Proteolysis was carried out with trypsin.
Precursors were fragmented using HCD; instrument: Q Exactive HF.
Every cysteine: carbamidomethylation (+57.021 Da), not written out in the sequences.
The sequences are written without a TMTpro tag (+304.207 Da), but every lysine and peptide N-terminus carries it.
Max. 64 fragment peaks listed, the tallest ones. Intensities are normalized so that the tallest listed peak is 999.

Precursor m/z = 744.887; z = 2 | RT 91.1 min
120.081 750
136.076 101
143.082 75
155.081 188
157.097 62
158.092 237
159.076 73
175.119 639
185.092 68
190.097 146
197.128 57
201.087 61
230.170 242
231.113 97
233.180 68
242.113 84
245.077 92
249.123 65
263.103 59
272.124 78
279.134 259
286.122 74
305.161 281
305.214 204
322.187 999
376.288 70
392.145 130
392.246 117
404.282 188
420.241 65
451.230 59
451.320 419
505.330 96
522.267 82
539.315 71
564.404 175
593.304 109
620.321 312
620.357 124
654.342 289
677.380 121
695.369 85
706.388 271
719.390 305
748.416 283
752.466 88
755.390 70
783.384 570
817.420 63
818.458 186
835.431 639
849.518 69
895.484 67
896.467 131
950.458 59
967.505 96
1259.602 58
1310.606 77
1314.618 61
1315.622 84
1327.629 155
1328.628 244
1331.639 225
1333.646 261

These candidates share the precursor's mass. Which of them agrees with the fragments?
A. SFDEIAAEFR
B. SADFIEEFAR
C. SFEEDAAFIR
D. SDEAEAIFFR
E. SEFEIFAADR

SFDEIAAEFR, labeled A. Tally of matched b and y ions: 14 for A, 4 for B, 4 for C, 3 for D and 2 for E.

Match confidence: 99%
Ion assignments: 175.119 = y1, 322.187 = y2, 451.230 = y3, 522.267 = y4, 593.304 = y5, 706.388 = y6, 835.431 = y7, 950.458 = y8, 392.246 = b1, 539.315 = b2, 654.342 = b3, 783.384 = b4, 896.467 = b5, 967.505 = b6, 158.092 = y1-NH3, 305.161 = y2-NH3, 817.420 = y7-H2O, 755.390 = a4, 143.082 = int(AA), 201.087 = int(AE), 245.077 = int(DE), 263.103 = int(FD), 272.124 = int(AAE), 392.145 = int(FDE), 120.081 = imm(F), 305.214 = cleaved tag